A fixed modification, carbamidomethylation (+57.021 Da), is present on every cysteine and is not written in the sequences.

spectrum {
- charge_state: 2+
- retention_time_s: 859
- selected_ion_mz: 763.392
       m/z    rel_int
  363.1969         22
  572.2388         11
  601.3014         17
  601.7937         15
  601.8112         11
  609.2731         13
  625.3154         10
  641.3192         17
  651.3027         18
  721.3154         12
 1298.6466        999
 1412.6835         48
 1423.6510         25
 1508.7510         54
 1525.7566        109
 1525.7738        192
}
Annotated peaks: y3 363.1969, y11(2+) 601.3014, y12-17(2+) 641.3192, y12 1298.6466, y13 1412.6835, prec 1525.7738
Ranking:
1. INPPTGADFHITSR 90%
Modifications: none
Formula: C67H104N20O21
Share of listed intensity explained: 82%

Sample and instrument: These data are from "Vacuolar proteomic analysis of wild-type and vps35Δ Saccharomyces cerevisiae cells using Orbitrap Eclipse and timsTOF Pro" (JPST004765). Sample: Saccharomyces cerevisiae. The sample: strain: BY4741; material: isolated vacuoles; genotype: wild type; time: stationary phase. Cleaved with trypsin.